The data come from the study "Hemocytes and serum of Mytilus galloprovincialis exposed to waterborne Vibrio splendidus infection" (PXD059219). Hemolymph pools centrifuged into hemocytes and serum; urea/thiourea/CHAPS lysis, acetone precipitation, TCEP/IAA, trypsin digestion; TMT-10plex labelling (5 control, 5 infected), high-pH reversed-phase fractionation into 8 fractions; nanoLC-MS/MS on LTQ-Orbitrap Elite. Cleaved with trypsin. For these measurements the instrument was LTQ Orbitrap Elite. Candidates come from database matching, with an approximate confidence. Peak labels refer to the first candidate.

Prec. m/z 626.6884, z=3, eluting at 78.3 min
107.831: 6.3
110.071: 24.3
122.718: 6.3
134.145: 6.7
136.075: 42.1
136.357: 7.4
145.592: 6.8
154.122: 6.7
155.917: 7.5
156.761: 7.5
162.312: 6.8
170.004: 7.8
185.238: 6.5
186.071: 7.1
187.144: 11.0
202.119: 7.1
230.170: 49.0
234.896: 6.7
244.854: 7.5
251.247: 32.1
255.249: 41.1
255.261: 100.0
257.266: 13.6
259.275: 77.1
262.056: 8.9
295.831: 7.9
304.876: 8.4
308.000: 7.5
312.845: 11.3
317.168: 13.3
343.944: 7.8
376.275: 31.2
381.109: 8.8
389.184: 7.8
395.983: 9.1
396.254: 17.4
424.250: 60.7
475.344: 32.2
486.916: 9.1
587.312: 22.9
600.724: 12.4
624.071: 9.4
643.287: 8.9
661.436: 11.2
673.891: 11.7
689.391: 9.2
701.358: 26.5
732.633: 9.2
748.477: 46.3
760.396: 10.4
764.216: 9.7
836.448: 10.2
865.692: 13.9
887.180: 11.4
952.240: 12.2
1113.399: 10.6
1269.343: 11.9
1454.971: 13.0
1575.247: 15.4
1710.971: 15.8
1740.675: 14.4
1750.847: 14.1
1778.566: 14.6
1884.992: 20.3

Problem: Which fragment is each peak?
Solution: 376.275 is y1; 475.344 is y2; 661.436 is y4; 748.477 is y5; 424.250 is b2; 587.312 is b3; 701.358 is b4; 396.254 is a2; 110.071 is immonium H; 136.075 is immonium Y; 230.170 is intact tag

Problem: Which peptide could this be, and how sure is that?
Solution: (tmt)-GHYNSQTISSVVK(tmt)
Conf.: 99%

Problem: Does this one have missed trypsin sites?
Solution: None were missed.

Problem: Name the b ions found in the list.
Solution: b2, b3 and b4.